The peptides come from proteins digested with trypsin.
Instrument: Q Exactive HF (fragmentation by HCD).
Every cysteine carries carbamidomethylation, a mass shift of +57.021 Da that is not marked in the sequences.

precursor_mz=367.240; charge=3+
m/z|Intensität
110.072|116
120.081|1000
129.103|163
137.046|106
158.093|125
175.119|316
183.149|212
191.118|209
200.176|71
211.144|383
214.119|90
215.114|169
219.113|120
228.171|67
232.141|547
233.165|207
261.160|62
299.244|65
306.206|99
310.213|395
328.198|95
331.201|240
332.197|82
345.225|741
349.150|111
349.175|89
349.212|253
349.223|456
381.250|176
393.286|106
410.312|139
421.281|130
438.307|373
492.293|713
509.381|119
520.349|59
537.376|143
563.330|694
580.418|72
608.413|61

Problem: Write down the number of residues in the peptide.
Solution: 10 amino acid residues.

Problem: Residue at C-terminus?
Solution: Residue: arginine (R).

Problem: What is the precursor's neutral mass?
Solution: Neutral mass: 1098.698 Da; formula: (m/z − 1.00728) × 3.

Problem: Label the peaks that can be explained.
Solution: 120.081 = imm. F, 345.225 = y3, 492.293 = y4, 563.330 = y5, 232.141 = y2, 310.213 = internal VPL, 211.144 = b2-17, 438.307 = b4, 175.119 = y1, 191.118 = internal AF-28, 233.165 = internal FI-28, 381.250 = internal PLVA, 215.114 = y2-17, 537.376 = b5, 410.312 = a4, 421.281 = b4-17, 158.093 = y1-17, 219.113 = internal AF, 509.381 = a5, 328.198 = y3-17, 332.197 = internal AFI, 580.418 = a6, 200.176 = a2, 228.171 = b2, 261.160 = internal FI, 608.413 = b6, 520.349 = b5-17

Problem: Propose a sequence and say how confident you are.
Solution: KVPLVAFIGR
Estimated confidence: very high, 99%
Lower-ranked matches: none

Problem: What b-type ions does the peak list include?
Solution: b2, b4, b5 and b6.

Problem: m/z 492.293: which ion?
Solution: m/z: 492.293 | Ion: y4 | Description: the last 4 residues (FIGR), charge 1+

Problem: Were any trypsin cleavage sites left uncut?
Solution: missed=1; after K1.